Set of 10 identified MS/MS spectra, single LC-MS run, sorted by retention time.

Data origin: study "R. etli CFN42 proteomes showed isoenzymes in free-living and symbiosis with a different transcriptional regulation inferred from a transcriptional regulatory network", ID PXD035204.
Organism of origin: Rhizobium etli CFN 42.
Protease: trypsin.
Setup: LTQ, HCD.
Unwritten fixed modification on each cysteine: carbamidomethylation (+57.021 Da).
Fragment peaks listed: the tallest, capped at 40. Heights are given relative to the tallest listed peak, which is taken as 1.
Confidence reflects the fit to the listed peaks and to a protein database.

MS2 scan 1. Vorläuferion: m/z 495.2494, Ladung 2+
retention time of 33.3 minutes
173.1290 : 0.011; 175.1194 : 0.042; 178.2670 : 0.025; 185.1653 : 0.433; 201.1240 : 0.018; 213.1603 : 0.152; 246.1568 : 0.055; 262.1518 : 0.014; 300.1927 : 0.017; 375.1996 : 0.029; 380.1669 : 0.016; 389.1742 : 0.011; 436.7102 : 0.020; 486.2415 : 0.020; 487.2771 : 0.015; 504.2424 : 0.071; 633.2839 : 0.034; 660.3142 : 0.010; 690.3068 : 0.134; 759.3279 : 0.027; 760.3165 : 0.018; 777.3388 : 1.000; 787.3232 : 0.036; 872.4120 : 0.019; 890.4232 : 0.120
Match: VLSGEEEAR
How sure: very strong, 99%
Alternatives: n/a
Modified residues: none
Theoretical neutral mass: 988.4825 Da
Share of listed intensity explained: 96%
Bonds covered: 8 of 8
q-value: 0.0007
Taxon: Rhizobium etli
Stretches of unproven order: none
Explained peaks: [(175.1194, "y1+"), (246.1568, "y2+"), (375.1996, "y3+"), (504.2424, "y4+"), (633.2839, "y5+"), (690.3068, "y6+"), (777.3388, "y7+"), (389.1742, "y7++"), (890.4232, "y8+"), (213.1603, "b2+"), (300.1927, "b3+"), (759.3279, "y7-H2O+"), (760.3165, "y7-NH3+"), (380.1669, "y7-H2O++"), (872.4120, "y8-H2O+"), (436.7102, "y8-H2O++"), (185.1653, "a2+"), (486.2415, "p-H2O++"), (173.1290, "LS-CO internal"), (201.1240, "LS internal")]

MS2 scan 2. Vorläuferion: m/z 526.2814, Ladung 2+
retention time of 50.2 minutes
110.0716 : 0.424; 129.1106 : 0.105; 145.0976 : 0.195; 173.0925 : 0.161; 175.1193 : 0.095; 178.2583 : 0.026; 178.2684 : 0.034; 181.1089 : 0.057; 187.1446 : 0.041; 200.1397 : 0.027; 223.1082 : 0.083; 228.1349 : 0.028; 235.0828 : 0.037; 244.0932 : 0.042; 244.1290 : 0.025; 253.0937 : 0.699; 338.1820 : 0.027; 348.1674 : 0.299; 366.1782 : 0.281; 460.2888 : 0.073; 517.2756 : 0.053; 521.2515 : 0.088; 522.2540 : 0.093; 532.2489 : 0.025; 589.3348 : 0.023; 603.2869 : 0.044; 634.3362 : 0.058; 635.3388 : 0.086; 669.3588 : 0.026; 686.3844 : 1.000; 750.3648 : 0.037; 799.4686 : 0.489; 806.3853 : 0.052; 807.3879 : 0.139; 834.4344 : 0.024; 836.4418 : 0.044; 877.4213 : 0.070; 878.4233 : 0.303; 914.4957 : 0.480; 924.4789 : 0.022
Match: HDIPETLAR
How sure: very strong, 99%
Alternatives: n/a
Modified residues: none
Theoretical neutral mass: 1050.5458 Da
Share of listed intensity explained: 68%
Bonds covered: 6 of 8
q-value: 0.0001
Taxon: Rhizobium etli
Stretches of unproven order: T6-A8
Explained peaks: [(175.1193, "y1+"), (460.2888, "y4+"), (589.3348, "y5+"), (686.3844, "y6+"), (799.4686, "y7+"), (914.4957, "y8+"), (253.0937, "b2+"), (366.1782, "b3+"), (669.3588, "y6-NH3+"), (235.0828, "b2-H2O+"), (348.1674, "b3-H2O+"), (338.1820, "a3+"), (517.2756, "p-H2O++"), (110.0716, "immonium H")]
Probably mixed in: TAAGDLGGTMR (2+), giving b2+ 173.0925, b3+ 244.1290, y5+ 521.2515, y6+ 634.3362, y8+ 806.3853, y9+ 877.4213

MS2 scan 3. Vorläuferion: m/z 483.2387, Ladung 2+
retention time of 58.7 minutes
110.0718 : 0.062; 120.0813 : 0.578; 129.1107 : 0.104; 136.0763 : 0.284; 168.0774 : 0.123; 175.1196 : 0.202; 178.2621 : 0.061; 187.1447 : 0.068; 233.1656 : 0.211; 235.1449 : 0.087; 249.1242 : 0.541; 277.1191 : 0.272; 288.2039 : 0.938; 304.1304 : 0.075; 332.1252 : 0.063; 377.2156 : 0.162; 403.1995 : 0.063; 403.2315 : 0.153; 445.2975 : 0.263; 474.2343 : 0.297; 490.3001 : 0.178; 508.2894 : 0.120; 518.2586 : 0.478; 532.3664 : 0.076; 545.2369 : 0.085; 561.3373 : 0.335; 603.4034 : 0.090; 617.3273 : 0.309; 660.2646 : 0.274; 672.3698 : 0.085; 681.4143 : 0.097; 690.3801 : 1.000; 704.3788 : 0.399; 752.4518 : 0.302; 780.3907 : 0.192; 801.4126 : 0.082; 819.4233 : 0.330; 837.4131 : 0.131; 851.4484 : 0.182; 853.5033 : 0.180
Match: QGYVDDIR
How sure: very strong, 99%
Alternatives: n/a
Modified residues: none
Theoretical neutral mass: 964.4614 Da
Share of listed intensity explained: 37%
Bonds covered: 7 of 7
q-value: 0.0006
Taxon: Rhizobium etli
Stretches of unproven order: none
Explained peaks: [(175.1196, "y1+"), (288.2039, "y2+"), (403.2315, "y3+"), (518.2586, "y4+"), (617.3273, "y5+"), (780.3907, "y6+"), (837.4131, "y7+"), (168.0774, "b2-H2O+"), (332.1252, "b3-NH3+"), (545.2369, "b5-H2O+"), (660.2646, "b6-H2O+"), (474.2343, "p-H2O++"), (136.0763, "immonium Y")]
Probably mixed in: FEEALTTR (2+), giving b2+ 277.1191, y3+ 377.2156, y4+ 490.3001, y5+ 561.3373, y6+ 690.3801, y7+ 819.4233

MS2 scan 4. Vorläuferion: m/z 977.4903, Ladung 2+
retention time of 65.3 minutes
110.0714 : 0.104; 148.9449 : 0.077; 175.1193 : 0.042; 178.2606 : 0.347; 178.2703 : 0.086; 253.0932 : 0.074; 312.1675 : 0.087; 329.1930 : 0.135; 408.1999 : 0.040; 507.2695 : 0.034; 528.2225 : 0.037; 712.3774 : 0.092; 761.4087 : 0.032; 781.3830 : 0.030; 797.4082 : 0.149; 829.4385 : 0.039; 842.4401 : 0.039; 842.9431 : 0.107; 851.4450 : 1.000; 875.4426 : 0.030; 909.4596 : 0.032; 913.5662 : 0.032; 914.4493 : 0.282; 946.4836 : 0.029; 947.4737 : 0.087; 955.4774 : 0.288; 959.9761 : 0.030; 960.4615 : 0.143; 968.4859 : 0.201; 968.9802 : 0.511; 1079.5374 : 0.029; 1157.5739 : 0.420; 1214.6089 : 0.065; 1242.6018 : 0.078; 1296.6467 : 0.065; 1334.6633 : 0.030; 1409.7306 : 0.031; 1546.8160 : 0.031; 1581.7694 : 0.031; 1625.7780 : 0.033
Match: HDQFLRPANYPQGTPGR
How sure: strong, 90%
Alternatives: n/a
Modified residues: none
Theoretical neutral mass: 1952.9605 Da
Share of listed intensity explained: 68%
Bonds covered: 7 of 16
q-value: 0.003
Taxon: Rhizobium etli
Stretches of unproven order: H1-D2, Q3-F4, L5-R6, P7-N9, P11-T14, P15-G16
Explained peaks: [(175.1193, "y1+"), (329.1930, "y3+"), (712.3774, "y7+"), (875.4426, "y8+"), (1157.5739, "y11+"), (851.4450, "y15++"), (253.0932, "b2+"), (528.2225, "b4+"), (797.4082, "b6+"), (1079.5374, "b9+"), (1242.6018, "b10+"), (1625.7780, "b14+"), (312.1675, "y3-NH3+"), (1296.6467, "y12-NH3+"), (1409.7306, "y13-NH3+"), (842.4401, "y15-H2O++"), (842.9431, "y15-NH3++"), (947.4737, "b8-H2O+"), (1214.6089, "a10+"), (968.4859, "p-H2O++"), (968.9802, "p-NH3++"), (110.0714, "immonium H")]

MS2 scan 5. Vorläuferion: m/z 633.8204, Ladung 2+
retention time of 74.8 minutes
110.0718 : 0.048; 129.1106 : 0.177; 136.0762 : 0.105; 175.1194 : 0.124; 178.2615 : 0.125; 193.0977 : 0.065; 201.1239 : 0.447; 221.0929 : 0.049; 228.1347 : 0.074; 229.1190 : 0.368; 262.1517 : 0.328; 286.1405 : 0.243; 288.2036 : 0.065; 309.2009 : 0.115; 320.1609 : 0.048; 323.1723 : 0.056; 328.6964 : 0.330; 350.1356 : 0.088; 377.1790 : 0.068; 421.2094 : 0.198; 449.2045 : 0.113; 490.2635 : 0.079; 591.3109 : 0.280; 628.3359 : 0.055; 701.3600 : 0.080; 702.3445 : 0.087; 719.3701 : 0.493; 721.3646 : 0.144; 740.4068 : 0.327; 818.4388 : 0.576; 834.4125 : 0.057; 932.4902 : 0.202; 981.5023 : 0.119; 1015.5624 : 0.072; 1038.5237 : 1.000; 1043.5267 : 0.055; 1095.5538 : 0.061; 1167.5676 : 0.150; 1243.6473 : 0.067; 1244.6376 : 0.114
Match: VEGYVQTLDSR
How sure: very strong, 99%
Alternatives: n/a
Modified residues: none
Theoretical neutral mass: 1265.6252 Da
Share of listed intensity explained: 71%
Bonds covered: 10 of 10
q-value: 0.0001
Taxon: Rhizobium etli
Stretches of unproven order: none
Explained peaks: [(175.1194, "y1+"), (262.1517, "y2+"), (377.1790, "y3+"), (490.2635, "y4+"), (591.3109, "y5+"), (719.3701, "y6+"), (818.4388, "y7+"), (981.5023, "y8+"), (1038.5237, "y9+"), (1167.5676, "y10+"), (229.1190, "b2+"), (286.1405, "b3+"), (449.2045, "b4+"), (701.3600, "y6-H2O+"), (702.3445, "y6-NH3+"), (201.1239, "a2+"), (421.2094, "a4+"), (193.0977, "GY-CO internal"), (221.0929, "GY internal"), (228.1347, "VQ internal"), (320.1609, "GYV internal"), (350.1356, "EGY internal"), (136.0762, "immonium Y")]

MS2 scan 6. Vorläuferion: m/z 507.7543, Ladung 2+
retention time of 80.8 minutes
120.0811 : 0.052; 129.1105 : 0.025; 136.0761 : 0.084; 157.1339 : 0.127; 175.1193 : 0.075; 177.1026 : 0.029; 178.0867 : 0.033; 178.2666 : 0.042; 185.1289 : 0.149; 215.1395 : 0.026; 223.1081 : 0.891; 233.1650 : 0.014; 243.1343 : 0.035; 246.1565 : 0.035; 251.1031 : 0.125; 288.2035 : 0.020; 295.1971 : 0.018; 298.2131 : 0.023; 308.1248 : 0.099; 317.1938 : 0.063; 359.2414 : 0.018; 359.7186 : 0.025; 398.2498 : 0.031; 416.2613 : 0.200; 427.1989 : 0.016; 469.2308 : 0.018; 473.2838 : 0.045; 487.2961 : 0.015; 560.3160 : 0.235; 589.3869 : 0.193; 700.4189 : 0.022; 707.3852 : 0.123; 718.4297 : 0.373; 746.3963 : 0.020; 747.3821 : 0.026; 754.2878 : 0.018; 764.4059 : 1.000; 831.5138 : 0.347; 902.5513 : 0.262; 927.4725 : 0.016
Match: SYGFSNALR
How sure: very strong, 99%
Alternatives: n/a
Modified residues: none
Theoretical neutral mass: 1013.4930 Da
Share of listed intensity explained: 62%
Bonds covered: 8 of 8
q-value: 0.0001
Taxon: Rhizobium etli
Stretches of unproven order: none
Explained peaks: [(175.1193, "y1+"), (288.2035, "y2+"), (359.2414, "y3+"), (473.2838, "y4+"), (560.3160, "y5+"), (707.3852, "y6+"), (764.4059, "y7+"), (927.4725, "y8+"), (251.1031, "b2+"), (308.1248, "b3+"), (746.3963, "y7-H2O+"), (747.3821, "y7-NH3+"), (223.1081, "a2+"), (157.1339, "AL-CO internal"), (185.1289, "AL internal"), (120.0811, "immonium F"), (136.0761, "immonium Y")]

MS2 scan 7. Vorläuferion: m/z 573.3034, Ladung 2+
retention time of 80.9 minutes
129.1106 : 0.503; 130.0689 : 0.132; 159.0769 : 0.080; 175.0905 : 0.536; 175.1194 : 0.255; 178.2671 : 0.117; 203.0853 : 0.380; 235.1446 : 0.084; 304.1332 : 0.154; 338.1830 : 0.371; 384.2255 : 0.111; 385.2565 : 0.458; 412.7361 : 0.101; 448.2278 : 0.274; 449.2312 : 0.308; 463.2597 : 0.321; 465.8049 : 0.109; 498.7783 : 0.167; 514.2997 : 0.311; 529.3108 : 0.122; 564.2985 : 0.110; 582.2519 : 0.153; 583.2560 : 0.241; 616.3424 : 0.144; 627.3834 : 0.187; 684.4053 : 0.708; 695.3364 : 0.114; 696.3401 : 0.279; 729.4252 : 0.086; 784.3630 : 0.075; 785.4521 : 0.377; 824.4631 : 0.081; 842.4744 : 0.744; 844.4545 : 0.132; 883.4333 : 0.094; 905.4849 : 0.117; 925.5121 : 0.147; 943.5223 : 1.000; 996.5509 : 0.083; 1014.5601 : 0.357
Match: MATGTGLEPLR
How sure: very strong, 99%
Alternatives: n/a
Modified residues: none
Theoretical neutral mass: 1144.5910 Da
Share of listed intensity explained: 66%
Bonds covered: 9 of 10
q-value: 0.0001
Taxon: Rhizobium etli
Stretches of unproven order: P9-L10
Explained peaks: [(175.1194, "y1+"), (385.2565, "y3+"), (514.2997, "y4+"), (627.3834, "y5+"), (684.4053, "y6+"), (785.4521, "y7+"), (842.4744, "y8+"), (943.5223, "y9+"), (1014.5601, "y10+"), (203.0853, "b2+"), (304.1332, "b3+"), (384.2255, "y7-H2O++"), (824.4631, "y8-H2O+"), (412.7361, "y8-H2O++"), (925.5121, "y9-H2O+"), (463.2597, "y9-H2O++"), (996.5509, "y10-H2O+"), (498.7783, "y10-H2O++"), (175.0905, "a2+"), (564.2985, "p-H2O++"), (159.0769, "TG internal")]

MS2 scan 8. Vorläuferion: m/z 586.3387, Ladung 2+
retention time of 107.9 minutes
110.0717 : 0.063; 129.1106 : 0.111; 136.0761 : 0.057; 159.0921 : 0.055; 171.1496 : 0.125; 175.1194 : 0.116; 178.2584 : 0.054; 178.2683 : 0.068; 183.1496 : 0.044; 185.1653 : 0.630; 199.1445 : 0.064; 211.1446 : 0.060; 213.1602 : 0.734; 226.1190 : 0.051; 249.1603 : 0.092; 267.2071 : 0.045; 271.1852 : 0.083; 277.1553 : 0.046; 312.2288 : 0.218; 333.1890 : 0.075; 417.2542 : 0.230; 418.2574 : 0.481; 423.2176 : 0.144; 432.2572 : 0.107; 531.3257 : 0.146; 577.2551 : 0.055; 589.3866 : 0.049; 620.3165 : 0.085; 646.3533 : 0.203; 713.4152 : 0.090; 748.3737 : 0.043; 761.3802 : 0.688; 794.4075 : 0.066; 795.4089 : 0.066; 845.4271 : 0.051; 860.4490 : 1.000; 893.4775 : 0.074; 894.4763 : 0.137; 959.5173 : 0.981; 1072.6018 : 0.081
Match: VLVVDDVVSAR
How sure: very strong, 99%
Alternatives: n/a
Modified residues: none
Theoretical neutral mass: 1170.6608 Da
Share of listed intensity explained: 68%
Bonds covered: 9 of 10
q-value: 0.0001
Taxon: Rhizobium etli
Stretches of unproven order: S9-A10
Explained peaks: [(175.1194, "y1+"), (333.1890, "y3+"), (432.2572, "y4+"), (531.3257, "y5+"), (646.3533, "y6+"), (761.3802, "y7+"), (860.4490, "y8+"), (959.5173, "y9+"), (1072.6018, "y10+"), (213.1602, "b2+"), (312.2288, "b3+"), (185.1653, "a2+"), (171.1496, "VV-CO internal"), (199.1445, "VV internal")]

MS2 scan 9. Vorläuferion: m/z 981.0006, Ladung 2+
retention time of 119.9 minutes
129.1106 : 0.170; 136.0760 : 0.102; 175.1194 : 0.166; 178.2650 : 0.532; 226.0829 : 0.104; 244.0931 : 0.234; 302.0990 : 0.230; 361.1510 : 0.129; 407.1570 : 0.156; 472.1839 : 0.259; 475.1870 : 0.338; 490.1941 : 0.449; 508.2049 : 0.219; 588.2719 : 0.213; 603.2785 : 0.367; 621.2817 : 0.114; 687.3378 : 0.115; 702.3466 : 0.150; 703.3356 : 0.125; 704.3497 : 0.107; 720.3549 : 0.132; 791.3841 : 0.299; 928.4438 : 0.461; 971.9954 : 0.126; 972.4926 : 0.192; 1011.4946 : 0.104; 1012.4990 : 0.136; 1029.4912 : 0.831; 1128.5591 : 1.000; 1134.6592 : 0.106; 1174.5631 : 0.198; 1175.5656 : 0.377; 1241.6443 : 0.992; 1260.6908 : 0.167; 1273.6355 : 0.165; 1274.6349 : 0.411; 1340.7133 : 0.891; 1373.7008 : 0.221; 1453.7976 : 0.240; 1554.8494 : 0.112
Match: ENYTIVIVTHSMQQAAR
How sure: very strong, 99%
Alternatives: n/a
Modified residues: none
Theoretical neutral mass: 1959.9836 Da
Share of listed intensity explained: 65%
Bonds covered: 11 of 16
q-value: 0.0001
Taxon: Rhizobium etli
Stretches of unproven order: E1-N2, M12-A16
Explained peaks: [(175.1194, "y1+"), (704.3497, "y6+"), (791.3841, "y7+"), (928.4438, "y8+"), (1029.4912, "y9+"), (1128.5591, "y10+"), (1241.6443, "y11+"), (1340.7133, "y12+"), (1453.7976, "y13+"), (1554.8494, "y14+"), (244.0931, "b2+"), (407.1570, "b3+"), (508.2049, "b4+"), (720.3549, "b6+"), (226.0829, "b2-H2O+"), (490.1941, "b4-H2O+"), (603.2785, "b5-H2O+"), (702.3466, "b6-H2O+"), (703.3356, "b6-NH3+"), (971.9954, "p-H2O++"), (972.4926, "p-NH3++"), (136.0760, "immonium Y")]

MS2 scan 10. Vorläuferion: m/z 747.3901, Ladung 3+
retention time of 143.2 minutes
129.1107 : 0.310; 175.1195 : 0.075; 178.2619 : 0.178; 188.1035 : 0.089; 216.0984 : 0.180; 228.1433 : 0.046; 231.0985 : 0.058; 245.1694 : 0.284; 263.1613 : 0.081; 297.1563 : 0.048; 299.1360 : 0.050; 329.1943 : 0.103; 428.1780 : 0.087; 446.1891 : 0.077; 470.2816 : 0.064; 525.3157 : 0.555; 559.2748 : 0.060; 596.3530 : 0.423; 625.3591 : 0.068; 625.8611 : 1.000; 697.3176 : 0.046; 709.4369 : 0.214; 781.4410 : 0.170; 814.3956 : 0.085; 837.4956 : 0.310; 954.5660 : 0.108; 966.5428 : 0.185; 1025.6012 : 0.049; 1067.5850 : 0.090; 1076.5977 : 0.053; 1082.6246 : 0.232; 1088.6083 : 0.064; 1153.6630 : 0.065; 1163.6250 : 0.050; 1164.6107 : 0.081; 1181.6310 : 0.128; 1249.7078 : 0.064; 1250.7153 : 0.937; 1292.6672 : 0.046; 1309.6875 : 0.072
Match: NTTELSSVVQNTEQLAPVGPR
How sure: very strong, 99%
Alternatives: n/a
Modified residues: none
Theoretical neutral mass: 2239.1444 Da
Share of listed intensity explained: 45%
Bonds covered: 13 of 20
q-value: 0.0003
Taxon: Rhizobium etli
Stretches of unproven order: N1-T2, T3-E4, S6-V9, P17-V18, G19-P20
Explained peaks: [(175.1195, "y1+"), (329.1943, "y3+"), (525.3157, "y5+"), (263.1613, "y5++"), (596.3530, "y6+"), (709.4369, "y7+"), (837.4956, "y8+"), (966.5428, "y9+"), (1067.5850, "y10+"), (1181.6310, "y11+"), (1309.6875, "y12+"), (216.0984, "b2+"), (446.1891, "b4+"), (559.2748, "b5+"), (1163.6250, "y11-H2O+"), (1164.6107, "y11-NH3+"), (1292.6672, "y12-NH3+"), (299.1360, "b3-H2O+"), (428.1780, "b4-H2O+"), (814.3956, "b8-H2O+"), (188.1035, "a2+"), (231.0985, "TE internal")]